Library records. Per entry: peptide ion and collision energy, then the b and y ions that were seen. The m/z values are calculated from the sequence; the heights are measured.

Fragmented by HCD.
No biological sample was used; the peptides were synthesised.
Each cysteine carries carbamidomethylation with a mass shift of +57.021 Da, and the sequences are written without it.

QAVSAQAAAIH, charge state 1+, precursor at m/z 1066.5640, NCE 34
156.077, 999 <y1> / 200.103, 390 <b2> / 269.161, 366 <y2> / 299.171, 323 <b3> / 340.198, 243 <y3> / 386.203, 163 <b4> /
457.241, 232 <b5> / 482.272, 143 <y5> / 585.299, 122 <b6> / 610.331, 94 <y6> / 656.336, 150 <b7> / 681.368, 94 <y7> /
727.373, 176 <b8> / 768.400, 85 <y8> / 798.410, 137 <b9> / 867.468, 34 <y9> / 911.495, 32 <b10>

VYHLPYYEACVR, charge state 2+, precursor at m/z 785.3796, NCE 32
175.119, 41 <y1> / 400.198, 746 <b3> / 505.255, 58 <y4> / 513.282, 90 <b4> / 529.242, 17 <y8++> / 585.784, 7 <y9++> /
634.298, 17 <y5> / 654.314, 20 <y10++> / 735.845, 5 <y11++> / 797.361, 23 <y6> / 960.424, 33 <y7> / 1057.477, 999 <y8> /
1170.561, 159 <y9> / 1307.620, 29 <y10>

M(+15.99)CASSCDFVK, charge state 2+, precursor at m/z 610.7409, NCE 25
147.113, 229 <y1> / 246.181, 95 <y2> / 308.073, 739 <b2> / 379.110, 401 <b3> / 393.250, 109 <y3> / 466.142, 106 <b4> /
508.277, 51 <y4> / 537.223, 44 <y9++> / 668.307, 138 <y5> / 755.339, 318 <y6> / 828.232, 65 <b7> / 842.371, 943 <y7> /
913.408, 999 <y8> / 975.300, 32 <b8> / 1073.439, 192 <y9> / 1074.369, 24 <b9>

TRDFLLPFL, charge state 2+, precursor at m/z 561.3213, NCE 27
132.102, 38 <y1> / 258.156, 3 <b2> / 279.170, 53 <y2> / 317.171, 4 <b5++> / 373.183, 3 <b3> / 373.713, 38 <b6++> /
376.223, 472 <y3> / 422.240, 132 <b7++> / 489.307, 29 <y4> / 495.774, 8 <b8++> / 520.251, 8 <b4> / 633.336, 99 <b5> /
746.420, 999 <b6> / 843.472, 2 <b7> / 990.541, 102 <b8>

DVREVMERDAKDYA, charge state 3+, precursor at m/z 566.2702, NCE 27
215.103, 47 <b2> / 253.118, 303 <y2> / 419.706, 84 <y7++> / 496.240, 42 <y4> / 500.246, 69 <b4> / 508.253, 125 <b8++> /
599.282, 76 <y10++> / 601.285, 64 <b10++> / 665.333, 786 <b11++> / 722.846, 999 <b12++>

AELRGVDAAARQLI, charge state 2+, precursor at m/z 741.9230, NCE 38
132.102, 63 <y1> / 201.087, 319 <b2> / 245.186, 64 <y2> / 314.171, 46 <b3> / 371.198, 14 <b7++> / 373.245, 14 <y3> /
406.717, 50 <b8++> / 442.235, 25 <b9++> / 470.272, 173 <b4> / 477.754, 11 <b10++> / 527.294, 23 <b5> / 529.346, 42 <y4> /
555.804, 335 <b11++> / 585.341, 312 <y11++> / 600.383, 65 <y5> / 619.834, 97 <b12++> / 626.362, 48 <b6> / 641.883, 999 <y12++> /
671.420, 80 <y6> / 676.376, 65 <b13++> / 741.389, 723 <b7> / 812.426, 119 <b8> / 857.484, 190 <y8> / 883.463, 188 <b9> /
954.500, 123 <b10> / 956.552, 52 <y9> / 1013.574, 358 <y10> / 1110.601, 15 <b11>

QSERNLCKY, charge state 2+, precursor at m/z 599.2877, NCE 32
182.081, 110 <y1> / 216.098, 44 <b2> / 308.146, 21 <b5++> / 310.176, 568 <y2> / 364.688, 24 <b6++> / 427.221, 26 <y6++> /
444.703, 57 <b7++> / 470.207, 167 <y3> / 491.742, 60 <y7++> / 501.242, 58 <b4> / 508.751, 247 <b8++> / 535.258, 79 <y8++> /
615.284, 214 <b5> / 728.369, 496 <b6> / 888.399, 999 <b7> / 982.477, 123 <y7> / 1016.494, 119 <b8> / 1069.510, 147 <y8>

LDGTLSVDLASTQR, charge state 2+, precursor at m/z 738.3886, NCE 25
175.119, 22 <y1> / 229.118, 83 <b2> / 286.140, 48 <b3> / 303.178, 24 <y2> / 387.187, 187 <b4> / 404.225, 74 <y3> /
491.257, 271 <y4> / 500.271, 121 <b5> / 545.299, 21 <y10++> / 562.294, 265 <y5> / 587.304, 23 <b6> / 624.333, 17 <y12++> /
675.378, 167 <y6> / 686.372, 46 <b7> / 790.405, 705 <y7> / 801.399, 82 <b8> / 889.474, 411 <y8> / 914.483, 17 <b9> /
976.506, 999 <y9> / 1089.590, 331 <y10> / 1190.638, 44 <y11> / 1247.659, 86 <y12> / 1362.686, 22 <y13>

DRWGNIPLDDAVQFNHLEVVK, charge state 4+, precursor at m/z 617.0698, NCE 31
147.113, 124 <y1> / 173.128, 14 <y3++> / 242.150, 16 <y6+++> / 246.181, 79 <y2> / 272.135, 30 <b2> / 315.143, 49 <b5++> /
345.250, 38 <y3> / 371.685, 65 <b6++> / 420.212, 53 <b7++> / 458.215, 18 <b3> / 474.292, 56 <y4> / 493.277, 27 <y8++> /
515.236, 38 <b4> / 557.306, 32 <y9++> / 575.305, 449 <y15+++> / 587.376, 37 <y5> / 606.840, 57 <y10++> / 629.279, 999 <b5> /
642.359, 49 <y11++> / 699.872, 82 <y12++> / 724.435, 34 <y6> / 740.863, 19 <b13++> / 742.363, 604 <b6> / 757.386, 367 <y13++> /
813.928, 258 <y14++> / 838.478, 72 <y7> / 862.454, 530 <y15++> / 985.547, 102 <y8> / 1113.605, 99 <y9> / 1212.674, 45 <y10> /
1398.738, 16 <y12>

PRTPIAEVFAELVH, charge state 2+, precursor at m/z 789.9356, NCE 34
156.077, 999 <y1> / 254.161, 38 <b2> / 255.145, 216 <y2> / 355.209, 23 <b3> / 368.229, 48 <y3> / 383.216, 52 <b7++> /
432.751, 108 <b8++> / 497.272, 31 <y4> / 506.285, 98 <b9++> / 541.803, 94 <b10++> / 565.346, 26 <b5> / 568.309, 16 <y5> /
606.325, 121 <b11++> / 636.383, 25 <b6> / 662.867, 30 <b12++> / 663.359, 7 <y12++> / 712.401, 5 <b13++> / 715.377, 13 <y6> /
741.409, 6 <y13++> / 765.425, 136 <b7> / 814.446, 10 <y7> / 864.494, 153 <b8> / 1011.562, 64 <b9> / 1014.525, 6 <y9> /
1082.599, 65 <b10> / 1211.642, 359 <b11> / 1224.662, 9 <y11> / 1324.726, 185 <b12> / 1325.710, 79 <y12> / 1423.794, 214 <b13>

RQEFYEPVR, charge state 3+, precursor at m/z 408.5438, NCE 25
175.119, 176 <y1> / 186.124, 134 <y3++> / 207.608, 17 <b3++> / 274.187, 62 <y2> / 281.143, 13 <b4++> / 285.167, 54 <b2> /
332.177, 8 <y5++> / 371.240, 999 <y3> / 414.210, 480 <b3> / 500.283, 303 <y4> / 561.278, 766 <b4> / 663.346, 192 <y5> /
724.341, 369 <b5> / 810.414, 9 <y6> / 853.384, 54 <b6>

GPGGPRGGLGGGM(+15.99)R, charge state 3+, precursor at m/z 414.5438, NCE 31
155.081, 186 <b2> / 175.119, 59 <y1> / 190.092, 9 <y3++> / 212.103, 46 <b3> / 218.602, 47 <y4++> / 247.113, 23 <y5++> /
269.124, 31 <b4> / 290.154, 19 <b7++> / 322.154, 18 <y2> / 375.206, 8 <b9++> / 379.176, 35 <y3> / 436.197, 37 <y4> /
487.253, 82 <y10++> / 493.219, 135 <y5> / 515.764, 131 <y11++> / 544.275, 999 <y12++> / 579.300, 20 <b7> / 592.801, 16 <y13++> /
636.321, 46 <b8> / 720.346, 23 <y8> / 749.405, 28 <b9>

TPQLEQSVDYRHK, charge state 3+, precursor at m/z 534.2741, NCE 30
147.113, 237 <y1> / 199.108, 397 <b2> / 284.172, 84 <y2> / 302.172, 578 <y4++> / 327.166, 107 <b3> / 359.685, 106 <y5++> /
409.219, 83 <y6++> / 440.250, 175 <b4> / 452.735, 167 <y7++> / 516.765, 216 <y8++> / 569.293, 189 <b5> / 581.286, 464 <y9++> /
603.336, 510 <y4> / 637.828, 999 <y10++> / 659.325, 41 <b11++> / 697.352, 115 <b6> / 701.857, 687 <y11++> / 718.363, 900 <y5> /
727.855, 54 <b12++> / 750.384, 430 <y12++> / 784.384, 119 <b7> / 817.432, 186 <y6> / 904.464, 289 <y7> / 998.479, 83 <b9> /
1032.522, 88 <y8> / 1161.565, 70 <y9> / 1274.649, 52 <y10>

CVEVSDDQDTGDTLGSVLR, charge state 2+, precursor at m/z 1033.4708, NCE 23
175.119, 332 <y1> / 260.106, 407 <b2> / 288.203, 283 <y2> / 387.271, 191 <y3> / 389.149, 999 <b3> / 474.303, 107 <y4> /
488.217, 842 <b4> / 531.325, 793 <y5> / 575.249, 247 <b5> / 644.409, 166 <y6> / 690.276, 159 <b6> / 745.457, 256 <y7> /
789.866, 40 <y15++> / 805.303, 186 <b7> / 839.400, 133 <y16++> / 860.484, 125 <y8> / 903.921, 391 <y17++> / 917.505, 354 <y9> /
933.362, 153 <b8> / 1018.553, 334 <y10> / 1048.389, 191 <b9> / 1133.580, 309 <y11> / 1149.436, 128 <b10> / 1206.458, 23 <b11> /
1261.638, 167 <y12> / 1321.485, 68 <b12> / 1376.665, 173 <y13> / 1491.692, 190 <y14> / 1535.617, 63 <b14> / 1578.724, 474 <y15> /
1677.793, 95 <y16> / 1806.835, 34 <y17>